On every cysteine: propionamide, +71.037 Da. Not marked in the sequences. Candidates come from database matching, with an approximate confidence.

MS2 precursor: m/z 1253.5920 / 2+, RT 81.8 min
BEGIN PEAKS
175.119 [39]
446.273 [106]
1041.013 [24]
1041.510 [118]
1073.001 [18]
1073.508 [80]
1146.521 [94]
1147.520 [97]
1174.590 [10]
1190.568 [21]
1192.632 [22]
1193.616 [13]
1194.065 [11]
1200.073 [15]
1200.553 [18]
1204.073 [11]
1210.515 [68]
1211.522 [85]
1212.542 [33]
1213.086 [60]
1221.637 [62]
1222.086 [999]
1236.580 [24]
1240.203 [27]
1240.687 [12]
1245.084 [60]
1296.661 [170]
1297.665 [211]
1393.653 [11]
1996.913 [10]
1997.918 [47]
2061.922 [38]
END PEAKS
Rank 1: FVDGLM(ox)IHSGDPVNYYVDTAVR with a sodium ion in place of a proton (+21.982 Da); the site is not settled [low]
Measured neutral mass: 2505.169 Da
Annotation:
175.119  y1
446.273  y4
1296.661  y11
1073.001  y19^2
1073.508  b10
1210.515  b11
1041.013  y19-64^2
1146.521  b11-64
1996.913  b18-64
1245.084  precursor-17^2
1147.520  b11-64 13C
1211.522  b11 13C
1297.665  y11 13C

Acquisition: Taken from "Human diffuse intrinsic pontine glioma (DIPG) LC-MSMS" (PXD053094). Sampled organism(s): Homo sapiens. Sample details: material: anti-Flag immunoprecipitate from whole-cell lysate; extract: Flag affinity pull-down, SDS-PAGE gel bands. The proteins had been digested by trypsin. MS/MS on Q Exactive HF, fragmentation by HCD.